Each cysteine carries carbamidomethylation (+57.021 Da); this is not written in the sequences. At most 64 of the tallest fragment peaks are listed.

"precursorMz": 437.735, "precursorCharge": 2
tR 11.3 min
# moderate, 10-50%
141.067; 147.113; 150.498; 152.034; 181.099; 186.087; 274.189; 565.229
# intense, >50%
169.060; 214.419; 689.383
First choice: GQSGPTTVK
Reliability: high
Modified residues: none
Formula: C36H63N11O14
Intensity explained: 45%
Cleavages seen: 2 of 8
Residues whose order the peaks leave open: G1-Q2, S3-V8
Ions assigned: [(147.113, "y1"), (169.060, "b2-NH3"), (186.087, "b2"), (689.383, "y7")]

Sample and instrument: The biological source of the sample is Mycobacterium tuberculosis. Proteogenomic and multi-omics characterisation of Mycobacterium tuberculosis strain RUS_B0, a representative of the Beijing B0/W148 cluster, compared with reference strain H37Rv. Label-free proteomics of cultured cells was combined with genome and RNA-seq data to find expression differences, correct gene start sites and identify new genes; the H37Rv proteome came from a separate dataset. Conditions of this sample: material: cells; medium: Middlebrook 7H9 with OADC; extract: whole-cell lysate, in-gel trypsin digest. For digestion, trypsin was used. What were the spectra measured on? Q Exactive.